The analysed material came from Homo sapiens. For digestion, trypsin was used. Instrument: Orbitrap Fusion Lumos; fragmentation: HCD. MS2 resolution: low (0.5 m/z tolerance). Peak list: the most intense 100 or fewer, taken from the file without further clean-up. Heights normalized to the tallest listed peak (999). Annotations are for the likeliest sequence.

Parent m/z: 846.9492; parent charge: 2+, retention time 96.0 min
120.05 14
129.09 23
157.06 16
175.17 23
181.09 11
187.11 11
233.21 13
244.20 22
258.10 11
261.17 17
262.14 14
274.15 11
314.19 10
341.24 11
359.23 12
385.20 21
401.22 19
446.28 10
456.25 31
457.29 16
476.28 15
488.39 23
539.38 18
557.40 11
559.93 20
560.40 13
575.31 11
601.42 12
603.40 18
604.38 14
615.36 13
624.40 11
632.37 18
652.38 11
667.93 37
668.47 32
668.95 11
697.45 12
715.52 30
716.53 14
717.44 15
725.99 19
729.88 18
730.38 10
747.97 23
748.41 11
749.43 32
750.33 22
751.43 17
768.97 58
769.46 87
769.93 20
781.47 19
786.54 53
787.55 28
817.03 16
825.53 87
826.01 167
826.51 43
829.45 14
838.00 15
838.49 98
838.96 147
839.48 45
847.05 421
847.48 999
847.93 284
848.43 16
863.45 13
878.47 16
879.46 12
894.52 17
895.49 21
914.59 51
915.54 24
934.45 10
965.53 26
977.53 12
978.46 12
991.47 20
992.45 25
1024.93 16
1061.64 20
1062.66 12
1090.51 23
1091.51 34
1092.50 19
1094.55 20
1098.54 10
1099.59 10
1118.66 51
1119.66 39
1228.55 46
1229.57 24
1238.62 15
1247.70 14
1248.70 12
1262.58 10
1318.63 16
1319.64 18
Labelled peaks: 175.17 = y1 | 401.22 = y3 | 488.39 = y4 | 601.42 = y5 | 715.52 = y6 | 786.54 = y7 | 914.59 = y8 | 1061.64 = y9 | 1118.66 = y10 | 559.93 = y10++ | 1247.70 = y11 | 624.40 = y11++ | 667.93 = y12++ | 768.97 = y14++ | 157.06 = b1 | 244.20 = b2 | 359.23 = b3 | 446.28 = b4 | 575.31 = b5 | 632.37 = b6 | 978.46 = b9 | 697.45 = y6-H2O | 341.24 = b3-H2O | 557.40 = b5-H2O | 129.09 = a1 | 838.00 = precursor-H2O++ | 120.05 = Imm-F | 716.53 = y6 iso1 | 787.55 = y7 iso1 | 915.54 = y8 iso1 | 1062.66 = y9 iso1 | 1119.66 = y10 iso1 | 1248.70 = y11 iso1
Best candidate: (carb)-ISDSEGFKANLSLLR [very likely]
Mods: carbamylation on the N-terminus
Chemical formula: C73H121N21O25
Calculated monoisotopic mass: 1691.8842 Da
Precursor error: -0.2 ppm
Matched intensity: 18%
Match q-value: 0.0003
Protein match: Splicing factor, proline- and glutamine-rich (SFPQ, P23246)
Position in protein: 272-286
Species: Homo sapiens
Residues the ladder does not order: none